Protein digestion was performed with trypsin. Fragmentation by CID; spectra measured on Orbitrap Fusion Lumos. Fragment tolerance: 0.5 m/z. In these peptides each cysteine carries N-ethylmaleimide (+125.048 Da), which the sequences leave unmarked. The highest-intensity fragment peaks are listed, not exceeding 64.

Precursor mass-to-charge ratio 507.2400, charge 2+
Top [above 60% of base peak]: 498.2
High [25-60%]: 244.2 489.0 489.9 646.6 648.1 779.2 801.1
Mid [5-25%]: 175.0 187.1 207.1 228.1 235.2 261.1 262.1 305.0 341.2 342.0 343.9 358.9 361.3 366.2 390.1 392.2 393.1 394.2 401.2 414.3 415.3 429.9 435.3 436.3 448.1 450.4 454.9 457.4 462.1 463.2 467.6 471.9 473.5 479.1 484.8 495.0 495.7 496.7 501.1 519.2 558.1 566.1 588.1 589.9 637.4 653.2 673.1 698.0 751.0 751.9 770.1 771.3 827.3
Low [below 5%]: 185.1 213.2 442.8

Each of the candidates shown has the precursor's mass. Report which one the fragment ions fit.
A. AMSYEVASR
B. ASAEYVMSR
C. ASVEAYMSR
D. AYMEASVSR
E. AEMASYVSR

AYMEASVSR, labeled D.

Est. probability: 99%
Marked peaks: 175.0: y1+, 262.1: y2+, 361.3: y3+, 448.1: y4+, 519.2: y5+, 648.1: y6+, 779.2: y7+, 390.1: y7++, 495.0: b4+, 566.1: b5+, 653.2: b6+, 343.9: y3-NH3+, 501.1: y5-H2O+, 498.2: prec-H2O++